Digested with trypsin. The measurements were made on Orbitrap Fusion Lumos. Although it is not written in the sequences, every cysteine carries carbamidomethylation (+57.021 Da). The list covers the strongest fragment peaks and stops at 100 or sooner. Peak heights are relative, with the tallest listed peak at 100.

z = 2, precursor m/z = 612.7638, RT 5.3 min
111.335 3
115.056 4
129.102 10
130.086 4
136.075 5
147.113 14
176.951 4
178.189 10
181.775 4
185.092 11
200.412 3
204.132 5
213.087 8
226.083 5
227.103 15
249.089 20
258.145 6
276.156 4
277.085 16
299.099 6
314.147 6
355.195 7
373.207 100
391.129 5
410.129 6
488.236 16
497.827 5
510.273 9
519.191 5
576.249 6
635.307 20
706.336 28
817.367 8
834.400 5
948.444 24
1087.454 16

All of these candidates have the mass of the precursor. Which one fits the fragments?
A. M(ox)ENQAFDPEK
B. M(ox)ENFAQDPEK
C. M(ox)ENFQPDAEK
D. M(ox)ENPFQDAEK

Answer: A
Per candidate, the matched b and y ions number 11 for A, 8 for B, 6 for C and 6 for D.

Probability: 99%
Peak assignments: y1-H2O = 129.102, y1-NH3 = 130.086, y1 = 147.113, b2-CH4SO = 213.087, internal PE = 227.103, a2 = 249.089, y2-H2O = 258.145, y2 = 276.156, b2 = 277.085, internal NQA = 314.147, y3-H2O = 355.195, y3 = 373.207, b3 = 391.129, y4 = 488.236, b4 = 519.191, y5 = 635.307, y6 = 706.336, y7-NH3 = 817.367, y7 = 834.400, y8 = 948.444